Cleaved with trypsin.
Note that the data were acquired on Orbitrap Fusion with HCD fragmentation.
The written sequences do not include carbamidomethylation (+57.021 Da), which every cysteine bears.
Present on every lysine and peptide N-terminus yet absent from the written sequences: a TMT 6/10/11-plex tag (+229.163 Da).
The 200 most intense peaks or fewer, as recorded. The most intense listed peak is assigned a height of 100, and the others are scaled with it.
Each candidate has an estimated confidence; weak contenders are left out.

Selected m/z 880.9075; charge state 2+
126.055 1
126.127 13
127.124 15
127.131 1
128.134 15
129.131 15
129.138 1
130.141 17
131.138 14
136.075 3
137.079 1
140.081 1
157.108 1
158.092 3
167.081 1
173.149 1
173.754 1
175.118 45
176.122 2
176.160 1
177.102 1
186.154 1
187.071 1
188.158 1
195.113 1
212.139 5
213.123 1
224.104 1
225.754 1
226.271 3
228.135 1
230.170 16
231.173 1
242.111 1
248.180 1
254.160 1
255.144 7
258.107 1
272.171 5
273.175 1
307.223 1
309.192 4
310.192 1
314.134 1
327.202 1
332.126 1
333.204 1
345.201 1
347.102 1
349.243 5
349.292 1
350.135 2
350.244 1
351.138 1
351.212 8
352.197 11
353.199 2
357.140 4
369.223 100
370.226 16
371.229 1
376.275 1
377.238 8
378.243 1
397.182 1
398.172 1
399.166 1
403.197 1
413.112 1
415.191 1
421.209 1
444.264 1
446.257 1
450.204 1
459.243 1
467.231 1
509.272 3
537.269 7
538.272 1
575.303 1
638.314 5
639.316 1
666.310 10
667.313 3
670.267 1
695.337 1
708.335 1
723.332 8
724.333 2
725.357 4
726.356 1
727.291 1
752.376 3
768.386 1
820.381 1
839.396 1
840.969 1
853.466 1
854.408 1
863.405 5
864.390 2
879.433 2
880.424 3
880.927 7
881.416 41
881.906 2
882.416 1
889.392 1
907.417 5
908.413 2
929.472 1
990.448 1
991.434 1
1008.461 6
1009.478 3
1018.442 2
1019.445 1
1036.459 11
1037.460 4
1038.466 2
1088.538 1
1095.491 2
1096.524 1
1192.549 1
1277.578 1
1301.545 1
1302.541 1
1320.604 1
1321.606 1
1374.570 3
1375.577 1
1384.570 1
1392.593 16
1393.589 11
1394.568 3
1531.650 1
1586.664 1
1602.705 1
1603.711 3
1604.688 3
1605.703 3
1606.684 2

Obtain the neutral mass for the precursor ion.
Evaluating 2 × (m/z − 1.00728) gives 1759.800 Da.

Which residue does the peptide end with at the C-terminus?
Residue: arginine (R).

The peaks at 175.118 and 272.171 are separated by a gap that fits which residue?
The two peaks differ by 97.053; this matches proline (P), residue mass 97.053.

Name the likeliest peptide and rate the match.
FCEGPSEPSGDPPR
Match confidence: very high, 99%

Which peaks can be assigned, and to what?
126.127 = reporter ion, 127.124 = reporter ion, 127.131 = reporter ion, 128.134 = reporter ion, 129.131 = reporter ion, 129.138 = reporter ion, 130.141 = reporter ion, 131.138 = reporter ion, 157.108 = y1-H2O, 158.092 = y1-NH3, 175.118 = y1, 176.122 = y1 isotope, 187.071 = internal EG, 195.113 = internal PP, 224.104 = internal GPS-H2O, 230.170 = cleaved tag, 231.173 = cleaved tag isotope, 242.111 = internal GPS, 254.160 = y2-H2O, 255.144 = y2-NH3, 272.171 = y2, 273.175 = y2 isotope, 314.134 = internal PSE, 347.102 = internal CEG, 349.243 = a1, 350.244 = a1 isotope, 351.212 = y3-H2O, 352.197 = y3-NH3, 353.199 = y3-NH3 isotope, 357.140 = internal PSGD, 369.223 = y3, 370.226 = y3 isotope, 371.229 = y3 2nd isotope, 377.238 = b1, 378.243 = b1 isotope, 509.272 = a2, 537.269 = b2, 538.272 = b2 isotope, 638.314 = a3, 639.316 = a3 isotope, 666.310 = b3, 667.313 = b3 isotope, 695.337 = a4, 708.335 = y7-NH3, 723.332 = b4, 724.333 = b4 isotope, 725.357 = y7, 726.356 = y7 isotope, 820.381 = b5, 907.417 = b6, 908.413 = b6 isotope, 1008.461 = a7, 1018.442 = b7-H2O, 1019.445 = b7-H2O isotope, 1036.459 = b7, 1037.460 = b7 isotope, 1038.466 = b7 2nd isotope, 1374.570 = b11-H2O, 1375.577 = b11-H2O isotope, 1384.570 = y13, 1392.593 = b11, 1393.589 = b11 isotope